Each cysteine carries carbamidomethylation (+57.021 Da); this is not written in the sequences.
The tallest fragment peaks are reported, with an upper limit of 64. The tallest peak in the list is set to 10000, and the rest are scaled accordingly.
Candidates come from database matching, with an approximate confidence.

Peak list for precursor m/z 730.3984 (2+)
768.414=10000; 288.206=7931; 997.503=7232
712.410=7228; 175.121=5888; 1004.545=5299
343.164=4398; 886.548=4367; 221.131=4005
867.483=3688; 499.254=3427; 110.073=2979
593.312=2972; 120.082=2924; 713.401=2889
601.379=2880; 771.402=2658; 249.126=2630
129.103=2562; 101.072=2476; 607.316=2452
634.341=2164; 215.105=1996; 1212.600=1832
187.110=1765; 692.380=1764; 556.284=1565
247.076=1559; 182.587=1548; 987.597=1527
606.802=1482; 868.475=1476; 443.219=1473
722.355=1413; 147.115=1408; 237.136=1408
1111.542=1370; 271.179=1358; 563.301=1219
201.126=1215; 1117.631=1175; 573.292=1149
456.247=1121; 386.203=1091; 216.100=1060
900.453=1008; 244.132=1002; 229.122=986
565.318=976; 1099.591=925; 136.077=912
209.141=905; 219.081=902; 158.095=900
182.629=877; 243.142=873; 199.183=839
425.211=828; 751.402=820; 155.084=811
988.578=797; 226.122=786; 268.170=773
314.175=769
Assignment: DVQIHVPTFTFR
Reliability: very strong
Molecular formula: C68H102N18O18; Calculated monoisotopic mass: 1458.7619 Da; Mass error: +13.9 ppm; Intensity explained: 37%; Bond coverage: 6 of 11; Source protein: Interferon-inducible double-stranded RNA-dependent protein kinase activator A (PRKRA, O75569); Taxon: Homo sapiens; Measured neutral mass: 1458.782 Da; Cleavage: one end was not made by the enzyme
Ion assignments: [(101.072, "immonium Q"), (110.073, "immonium H"), (120.082, "immonium F"), (158.095, "y1-NH3"), (175.121, "y1"), (187.110, "a2"), (215.105, "b2"), (343.164, "b3"), (456.247, "b4"), (565.318, "a5"), (593.312, "b5"), (634.341, "b11-H2O++"), (692.380, "b6"), (768.414, "y6"), (867.483, "y7"), (1004.545, "y8"), (1117.631, "y9")]

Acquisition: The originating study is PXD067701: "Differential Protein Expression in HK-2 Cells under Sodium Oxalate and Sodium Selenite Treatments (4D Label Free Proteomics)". Source organism: Homo sapiens. Sample details: strain: HK-2; material: cells. The digesting enzyme was trypsin. Instrument: Q Exactive (fragmentation by HCD).